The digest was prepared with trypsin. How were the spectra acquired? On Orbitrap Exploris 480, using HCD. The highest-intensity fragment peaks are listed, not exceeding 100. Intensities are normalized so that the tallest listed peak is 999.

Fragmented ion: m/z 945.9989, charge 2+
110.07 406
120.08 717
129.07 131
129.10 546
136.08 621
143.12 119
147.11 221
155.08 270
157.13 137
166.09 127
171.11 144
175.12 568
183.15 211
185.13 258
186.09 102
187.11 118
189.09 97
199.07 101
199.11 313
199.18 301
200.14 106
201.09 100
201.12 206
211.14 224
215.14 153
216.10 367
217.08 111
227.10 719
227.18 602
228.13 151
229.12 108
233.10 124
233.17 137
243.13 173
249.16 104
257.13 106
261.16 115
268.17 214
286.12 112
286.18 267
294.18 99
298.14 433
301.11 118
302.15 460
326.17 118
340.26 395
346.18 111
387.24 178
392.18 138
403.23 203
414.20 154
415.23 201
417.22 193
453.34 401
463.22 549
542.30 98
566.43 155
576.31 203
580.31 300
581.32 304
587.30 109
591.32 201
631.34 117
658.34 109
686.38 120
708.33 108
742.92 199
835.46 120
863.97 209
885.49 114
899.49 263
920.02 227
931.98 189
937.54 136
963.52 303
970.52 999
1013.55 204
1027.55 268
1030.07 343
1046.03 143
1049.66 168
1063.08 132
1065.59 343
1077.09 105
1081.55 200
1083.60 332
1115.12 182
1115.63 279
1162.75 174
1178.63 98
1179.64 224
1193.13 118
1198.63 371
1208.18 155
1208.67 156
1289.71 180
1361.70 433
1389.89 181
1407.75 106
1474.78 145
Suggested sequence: LATMLYDIPLEIDLDR
Estimated confidence: 99%
Other contenders: none found
Modifications: none
Elemental formula: C85H139N19O27S
Monoisotopic mass: 1889.9809 Da
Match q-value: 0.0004
Measured neutral mass: 1889.983 Da
Residues the ladder does not order: L1-A2, P9-E11, I12-D13, L14-D15
Peak annotations:
- 175.12: y1
- 403.23: y3
- 631.34: y5
- 970.52: y8
- 1083.60: y9
- 1198.63: y10
- 1361.70: y11
- 1474.78: y12
- 185.13: b2
- 286.18: b3
- 417.22: b4
- 1065.59: y9-H2O
- 268.17: b3-H2O
- 157.13: a2
- 326.17: internal DIP
- 346.18: internal TML
- 392.18: internal LYD
- 136.08: imm. Y